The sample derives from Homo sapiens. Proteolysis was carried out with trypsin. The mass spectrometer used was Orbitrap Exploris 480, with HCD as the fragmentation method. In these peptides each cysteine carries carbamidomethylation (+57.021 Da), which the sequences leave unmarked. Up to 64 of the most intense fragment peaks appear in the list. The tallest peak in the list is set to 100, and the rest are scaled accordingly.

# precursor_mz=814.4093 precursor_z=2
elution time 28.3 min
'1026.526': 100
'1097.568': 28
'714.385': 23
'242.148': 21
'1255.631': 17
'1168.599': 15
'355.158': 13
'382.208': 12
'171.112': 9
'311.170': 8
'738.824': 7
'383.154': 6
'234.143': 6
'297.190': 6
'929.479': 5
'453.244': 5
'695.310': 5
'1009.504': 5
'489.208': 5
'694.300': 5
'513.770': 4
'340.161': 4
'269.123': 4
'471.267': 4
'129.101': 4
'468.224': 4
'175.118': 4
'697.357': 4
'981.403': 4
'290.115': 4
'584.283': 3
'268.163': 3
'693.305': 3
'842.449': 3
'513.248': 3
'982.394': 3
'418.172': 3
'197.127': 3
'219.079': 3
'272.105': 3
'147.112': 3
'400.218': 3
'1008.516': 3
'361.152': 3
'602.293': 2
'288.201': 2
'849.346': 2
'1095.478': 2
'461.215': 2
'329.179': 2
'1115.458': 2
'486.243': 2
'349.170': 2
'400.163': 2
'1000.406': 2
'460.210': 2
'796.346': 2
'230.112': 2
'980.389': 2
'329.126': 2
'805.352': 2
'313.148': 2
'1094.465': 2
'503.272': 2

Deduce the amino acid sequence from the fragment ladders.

Precursor (2+) at m/z 814.4093: neutral mass 1626.804 Da.

From a start of water plus a proton (19.018), the y ions read from the C-terminal end:
y1 175.118: +156.100 = R
y2 288.201: +113.083 = L/I
y? 714.385: +426.184 = a stretch of undetermined residues
y? 842.449: +128.064 = Q
y? 929.479: +87.030 = S
y? 1026.526: +97.047 = P
y? 1097.568: +71.042 = A
y? 1168.599: +71.031 = A
y? 1255.631: +87.032 = S
Last y -> MH+ (whole peptide): 372.18 = a stretch of undetermined residues

The b series goes from the N-terminus, and its starting value is a proton (1.007):
b2 171.112: +170.105 = possibly A + V, or G + L/I (order not shown)
b3 242.148: +71.036 = A
b? 602.293: +360.145 = a stretch of undetermined residues

b 242.148 plus y 1255.631 differs from the neutral mass plus two protons by 131.04 = M

From these steps alone: <170.105>AMSAAPSQ<426.184>LR. L = Leu or Ile.

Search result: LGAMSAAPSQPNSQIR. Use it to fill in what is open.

LG accounts for the 170.105 gap (calc. 170.106).
PNSQ accounts for the 426.184 gap (calc. 426.186).
Peptide mass: 1626.815 Da (calculated).

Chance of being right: 0.99
Ion assignments: b2 at 171.112 | y1 at 175.118 | int MS at 219.079 | int SAA at 230.112 | b3 at 242.148 | int AMS-H2O at 272.105 | y2 at 288.201 | int AMS at 290.115 | int SQI-H2O at 311.170 | int PSQ at 313.148 | int SQI at 329.179 | int QPN at 340.161 | int AMSA at 361.152 | b6-H2O at 513.248 | y9++ at 513.770 | b7-H2O at 584.283 | b7 at 602.293 | y6-NH3 at 697.357 | y6 at 714.385 | y7 at 842.449 | y8 at 929.479 | y9-H2O at 1008.516 | y9-NH3 at 1009.504 | y9 at 1026.526 | y10 at 1097.568 | y11 at 1168.599 | y12 at 1255.631